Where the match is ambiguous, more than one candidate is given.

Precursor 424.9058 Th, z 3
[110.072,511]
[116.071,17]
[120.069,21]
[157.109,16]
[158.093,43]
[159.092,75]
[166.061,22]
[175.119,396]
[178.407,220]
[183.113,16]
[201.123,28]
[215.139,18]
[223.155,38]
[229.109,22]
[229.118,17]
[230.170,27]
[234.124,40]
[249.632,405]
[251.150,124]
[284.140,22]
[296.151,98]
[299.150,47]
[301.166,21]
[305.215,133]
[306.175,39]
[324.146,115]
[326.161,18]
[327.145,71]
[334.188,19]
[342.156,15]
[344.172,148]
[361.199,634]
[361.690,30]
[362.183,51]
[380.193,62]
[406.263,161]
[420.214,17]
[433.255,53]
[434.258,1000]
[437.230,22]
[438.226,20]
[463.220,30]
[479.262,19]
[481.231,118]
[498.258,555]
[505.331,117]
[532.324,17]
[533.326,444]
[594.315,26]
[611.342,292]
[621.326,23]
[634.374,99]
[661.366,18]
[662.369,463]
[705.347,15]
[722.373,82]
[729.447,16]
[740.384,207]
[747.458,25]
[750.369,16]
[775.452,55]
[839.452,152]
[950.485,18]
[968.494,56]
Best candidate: (tmtpro)-EVELHWR (confidence 0.99)
Elemental formula: C52[13C]7H90N14[15N]2O15
Calculated mass: 1271.6947 Da
Precursor mass error: +0.7 ppm
Share of listed intensity explained: 88%
Bonds covered: 6 of 6
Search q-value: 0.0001
From protein: MAP kinase-activated protein kinase 2 (MAPKAPK2, P49137)
Residues: 104-110
Species: Homo sapiens
Assignments: imm(H) 110.072, y1-18 157.109, y1-17 158.093, imm(W) 159.092, y1 175.119, internal VE-28 201.123, internal LH-28 223.155, internal VE 229.118, y3(2+) 249.632, internal LH 251.150, internal HW-28 296.151, intact tag 305.215, y4(2+) 306.175, internal HW 324.146, y2-17 344.172, y2 361.199, y5-18(2+) 361.690, y5-17(2+) 362.183, internal ELH 380.193, a1 406.263, b1 434.258, internal LHW 437.230, internal VELH 479.262, y3-17 481.231, y3 498.258, a2 505.331, b2 533.326, y4-17 594.315, y4 611.342, a3 634.374, b3 662.369, y5-18 722.373, y5 740.384, a4 747.458, b4 775.452, y6 839.452

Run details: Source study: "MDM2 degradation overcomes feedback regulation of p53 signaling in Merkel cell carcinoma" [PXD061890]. The biological material was derived from Homo sapiens. The peptides come from proteins digested with trypsin. The measurements used Orbitrap Fusion Lumos as the mass spectrometer and HCD for fragmentation.